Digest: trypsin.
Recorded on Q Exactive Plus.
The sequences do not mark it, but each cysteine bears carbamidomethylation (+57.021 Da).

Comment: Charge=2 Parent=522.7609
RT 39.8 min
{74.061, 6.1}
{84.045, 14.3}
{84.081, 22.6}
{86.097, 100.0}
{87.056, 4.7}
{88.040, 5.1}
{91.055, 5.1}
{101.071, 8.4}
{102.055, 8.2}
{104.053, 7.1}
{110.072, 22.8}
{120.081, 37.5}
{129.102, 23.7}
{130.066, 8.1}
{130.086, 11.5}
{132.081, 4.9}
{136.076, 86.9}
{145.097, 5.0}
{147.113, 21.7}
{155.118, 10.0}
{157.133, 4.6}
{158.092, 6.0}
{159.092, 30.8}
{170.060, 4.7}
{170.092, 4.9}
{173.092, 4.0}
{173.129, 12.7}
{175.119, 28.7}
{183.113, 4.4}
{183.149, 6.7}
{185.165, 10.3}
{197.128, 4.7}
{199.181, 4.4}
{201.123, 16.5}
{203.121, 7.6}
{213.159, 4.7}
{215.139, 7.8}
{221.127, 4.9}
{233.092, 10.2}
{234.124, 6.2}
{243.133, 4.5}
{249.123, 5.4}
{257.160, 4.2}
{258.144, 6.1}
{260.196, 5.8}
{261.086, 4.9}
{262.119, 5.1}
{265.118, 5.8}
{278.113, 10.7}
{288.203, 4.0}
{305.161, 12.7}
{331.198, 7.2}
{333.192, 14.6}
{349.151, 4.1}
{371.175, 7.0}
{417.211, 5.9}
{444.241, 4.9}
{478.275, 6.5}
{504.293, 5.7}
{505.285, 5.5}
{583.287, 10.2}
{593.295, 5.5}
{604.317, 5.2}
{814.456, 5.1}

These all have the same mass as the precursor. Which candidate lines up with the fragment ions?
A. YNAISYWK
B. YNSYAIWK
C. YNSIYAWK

A = YNAISYWK. Matches among the b and y ions: 5 for A, 3 for B and 3 for C.

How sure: 99%
Identified fragments: 84.08 -> K-NH3 immonium; 86.10 -> L/I immonium; 87.06 -> N immonium; 129.10 -> y1-H2O; 130.09 -> y1-NH3; 136.08 -> Y immonium; 147.11 -> y1; 159.09 -> W immonium; 261.09 -> b2-NH3; 278.11 -> b2; 333.19 -> y2; 349.15 -> b3; 583.29 -> y4